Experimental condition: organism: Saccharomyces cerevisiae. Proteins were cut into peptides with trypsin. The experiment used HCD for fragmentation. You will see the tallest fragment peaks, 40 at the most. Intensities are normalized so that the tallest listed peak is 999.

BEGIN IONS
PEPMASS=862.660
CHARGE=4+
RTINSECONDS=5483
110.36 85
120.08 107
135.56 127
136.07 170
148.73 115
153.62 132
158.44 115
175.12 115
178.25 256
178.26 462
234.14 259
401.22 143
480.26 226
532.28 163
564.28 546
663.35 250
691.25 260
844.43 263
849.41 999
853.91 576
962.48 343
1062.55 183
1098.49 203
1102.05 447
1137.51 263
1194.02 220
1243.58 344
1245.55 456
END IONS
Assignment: VSHGVFEGSSEEPAALM(+15.99)NHDYIVLGEVYPER
Confidence: strong, 90%
Mods: oxidation on M17
Monoisotopic mass: 3446.6089 Da
Matched intensity: 62%
Cleavages seen: 10 of 30
Measured neutral mass: 3446.611 Da
Residues the ladder does not order: V1-V5, F6-E12, P13-Y21, G25-E26, P29-E30
Labelled peaks: imm(F) 120.08; imm(Y) 136.07; y_1 175.12; y_3 401.22; b_5 480.26; y_4 564.28; y_5 663.35; y_7 849.41; y_8 962.48; b_11-H2O 1098.49; y_19++ 1102.05; b_21++ 1137.51; b_22++ 1194.02; b_23++ 1243.58; b_12 1245.55